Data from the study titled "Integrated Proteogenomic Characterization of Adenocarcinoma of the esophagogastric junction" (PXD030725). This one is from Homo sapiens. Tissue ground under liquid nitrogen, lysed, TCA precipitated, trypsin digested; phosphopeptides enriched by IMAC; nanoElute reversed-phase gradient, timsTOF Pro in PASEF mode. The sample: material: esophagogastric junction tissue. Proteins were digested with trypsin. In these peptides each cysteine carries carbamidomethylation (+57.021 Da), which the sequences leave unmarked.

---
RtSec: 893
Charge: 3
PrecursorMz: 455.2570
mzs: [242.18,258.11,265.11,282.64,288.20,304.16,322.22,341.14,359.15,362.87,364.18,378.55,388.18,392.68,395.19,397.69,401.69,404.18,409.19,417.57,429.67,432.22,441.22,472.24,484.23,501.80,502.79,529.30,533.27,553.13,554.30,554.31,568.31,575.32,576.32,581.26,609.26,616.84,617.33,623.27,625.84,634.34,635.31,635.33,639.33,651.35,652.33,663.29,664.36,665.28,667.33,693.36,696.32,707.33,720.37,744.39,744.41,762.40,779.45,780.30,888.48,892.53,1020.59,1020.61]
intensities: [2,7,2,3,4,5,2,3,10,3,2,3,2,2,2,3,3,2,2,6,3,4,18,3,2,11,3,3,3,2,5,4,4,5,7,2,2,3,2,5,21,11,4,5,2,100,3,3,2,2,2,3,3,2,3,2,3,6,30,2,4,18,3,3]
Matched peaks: {"int(EQ)": 258.11, "y2": 304.16, "int(TEQ-H2O)": 341.14, "int(TEQ)": 359.15, "y10³⁺": 417.57, "y3": 441.22, "b4": 472.24, "y8-H2O²⁺": 501.80, "y4": 554.30, "y9²⁺": 575.32, "y10-H2O²⁺": 616.84, "y10-NH3²⁺": 617.33, "y10²⁺": 625.84, "y5-NH3": 634.34, "y5": 651.35, "y6": 779.45, "y7": 892.53, "y8": 1020.59}
Assignment: LTEQLKPLHER, high, 99%
Modifications: none
Formula: C60H102N18O18
Calculated monoisotopic mass: 1362.7619 Da
Bond coverage: 9 of 10
Source protein: Dedicator of cytokinesis protein 5 (DOCK5, Q9H7D0)
Protein's organism: Homo sapiens
Order not fixed by the main ion series: E10-R11